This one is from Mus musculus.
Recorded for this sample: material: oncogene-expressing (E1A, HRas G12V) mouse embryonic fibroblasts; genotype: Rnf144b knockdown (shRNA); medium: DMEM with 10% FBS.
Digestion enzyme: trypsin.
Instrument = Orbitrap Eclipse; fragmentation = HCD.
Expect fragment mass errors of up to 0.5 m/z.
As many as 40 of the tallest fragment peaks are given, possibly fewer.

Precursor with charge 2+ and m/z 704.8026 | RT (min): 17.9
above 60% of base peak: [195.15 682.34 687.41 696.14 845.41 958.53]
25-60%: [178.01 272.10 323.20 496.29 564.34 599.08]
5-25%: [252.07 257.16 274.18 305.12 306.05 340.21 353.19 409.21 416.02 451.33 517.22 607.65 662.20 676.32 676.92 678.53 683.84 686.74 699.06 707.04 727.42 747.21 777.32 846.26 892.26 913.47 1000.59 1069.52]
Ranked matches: {"RC(cam)VMDDDNEVR": "95%"}
Matched intensity: 18%
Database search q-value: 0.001
Protein match: Coatomer subunit gamma-1 (Copg1, Q9QZE5)
Position in protein: 515-525
Protein's organism: Mus musculus
Precursor neutral mass: 1407.591 Da
Explained peaks: parent-H2O^2 at 696.14 | y2 at 274.18 | b7 at 892.26 | y4 at 517.22 | b6 at 777.32 | b5 at 662.20 | y2-NH3 at 257.16 | y6 at 747.21 | b3 at 416.02